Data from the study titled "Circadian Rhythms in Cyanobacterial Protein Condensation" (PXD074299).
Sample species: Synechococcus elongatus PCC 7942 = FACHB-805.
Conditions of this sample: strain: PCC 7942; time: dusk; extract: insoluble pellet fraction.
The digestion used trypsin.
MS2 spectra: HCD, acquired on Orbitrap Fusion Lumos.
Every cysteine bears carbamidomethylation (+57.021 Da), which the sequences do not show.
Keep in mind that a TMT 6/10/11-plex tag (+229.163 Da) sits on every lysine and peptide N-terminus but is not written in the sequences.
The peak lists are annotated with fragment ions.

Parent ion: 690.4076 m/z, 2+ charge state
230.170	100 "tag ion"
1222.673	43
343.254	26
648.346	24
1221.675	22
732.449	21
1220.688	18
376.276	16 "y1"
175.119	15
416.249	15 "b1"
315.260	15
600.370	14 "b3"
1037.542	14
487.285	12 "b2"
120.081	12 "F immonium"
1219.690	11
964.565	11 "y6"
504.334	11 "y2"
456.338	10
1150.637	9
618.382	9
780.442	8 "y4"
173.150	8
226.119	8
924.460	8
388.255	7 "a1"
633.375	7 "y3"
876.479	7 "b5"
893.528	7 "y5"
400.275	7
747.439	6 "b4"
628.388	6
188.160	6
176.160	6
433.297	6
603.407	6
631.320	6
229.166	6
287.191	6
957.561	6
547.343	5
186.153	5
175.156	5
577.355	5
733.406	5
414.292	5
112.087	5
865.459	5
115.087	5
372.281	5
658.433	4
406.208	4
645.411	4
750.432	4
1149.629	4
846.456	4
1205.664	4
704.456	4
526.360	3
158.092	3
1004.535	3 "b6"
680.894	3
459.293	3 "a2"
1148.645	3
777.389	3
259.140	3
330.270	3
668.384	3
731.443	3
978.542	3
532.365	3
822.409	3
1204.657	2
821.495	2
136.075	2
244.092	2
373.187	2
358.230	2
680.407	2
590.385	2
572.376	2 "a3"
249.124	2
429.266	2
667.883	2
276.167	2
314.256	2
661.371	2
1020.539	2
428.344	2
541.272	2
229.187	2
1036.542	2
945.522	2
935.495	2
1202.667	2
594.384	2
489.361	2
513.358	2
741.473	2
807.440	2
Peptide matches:
1. WALFEQK [0.99]
Modified residues: only the fixed ones; Elemental formula: C61[13C]8H104N12[15N]2O15; Theoretical neutral mass: 1378.8015 Da; Precursor error: -0.6 ppm; Backbone bonds with an ion: 6 of 6; Precursor neutral mass: 1378.801 Da; Residues whose order the peaks leave open: none